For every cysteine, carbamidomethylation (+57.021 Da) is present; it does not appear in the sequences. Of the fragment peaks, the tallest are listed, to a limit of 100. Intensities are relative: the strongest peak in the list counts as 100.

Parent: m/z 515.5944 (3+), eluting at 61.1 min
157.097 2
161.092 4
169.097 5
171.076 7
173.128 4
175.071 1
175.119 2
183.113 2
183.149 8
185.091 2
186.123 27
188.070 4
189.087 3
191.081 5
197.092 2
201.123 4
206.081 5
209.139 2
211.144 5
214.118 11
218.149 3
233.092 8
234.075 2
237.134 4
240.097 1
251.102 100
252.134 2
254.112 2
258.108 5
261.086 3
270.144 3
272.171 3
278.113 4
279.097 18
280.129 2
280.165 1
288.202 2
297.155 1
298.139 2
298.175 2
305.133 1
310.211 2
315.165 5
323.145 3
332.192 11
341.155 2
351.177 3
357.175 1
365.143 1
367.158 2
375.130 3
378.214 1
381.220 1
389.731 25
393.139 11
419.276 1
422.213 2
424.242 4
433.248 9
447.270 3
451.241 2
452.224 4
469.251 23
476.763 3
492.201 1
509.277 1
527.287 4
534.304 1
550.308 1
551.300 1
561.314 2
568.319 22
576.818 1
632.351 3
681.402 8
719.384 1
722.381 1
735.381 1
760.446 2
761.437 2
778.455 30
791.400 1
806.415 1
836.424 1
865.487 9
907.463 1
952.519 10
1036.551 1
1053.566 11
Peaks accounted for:
251.102 a2
778.455 y7
186.123 int(NV-CO)
389.731 y7^2
469.251 y4
568.319 y5
279.097 b2
393.139 b3
1053.566 y10
332.192 y3
214.118 int(NV)
952.519 y9
433.248 y8^2
865.487 y8
183.149 int(PI-CO)
681.402 y6
171.076 int(TS-H2O)
315.165 y3-NH3
211.144 int(PI)
201.123 y2-NH3
237.134 int(VH)
161.092 int(TS-CO)
278.113 int(YN)
527.287 y10^2
452.224 y4-NH3
424.242 y8-H2O^2
189.087 int(TS)
261.086 b2-H2O
632.351 int(PIVHNA)
351.177 int(VHN)
323.145 int(HNA)
375.130 b3-H2O
447.270 int(PIVH)
218.149 y2
476.763 y9^2
561.314 int(PIVHN)
422.213 int(VHNA)
157.097 int(SP-CO)
185.091 int(SP)
298.175 int(SPI)
209.139 int(VH-CO)
310.211 int(PIV)
451.241 y4-H2O
280.165 int(SPI-H2O)
175.071 int(SS)
365.143 a3
381.220 y7-NH3^2
576.818 y11^2
ID: DYNVTSSPIVHNAK
Confidence: firm, 99%
Elemental formula: C67H105N19O23
Calculated mass: 1543.7631 Da
Bond coverage: 11 of 13
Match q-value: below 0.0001
Source protein: Lipoprotein, putative (SPO1154, Q5LUA1)
Observed mass: 1543.761 Da

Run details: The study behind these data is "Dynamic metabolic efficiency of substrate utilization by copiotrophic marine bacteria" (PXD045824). The study's record names Alteromonas macleodii and Ruegeria pomeroyi DSS-3. Sample conditions: strain: DSS-3; material: cells; medium: acetate. Protease: trypsin. Instrument | Orbitrap Fusion.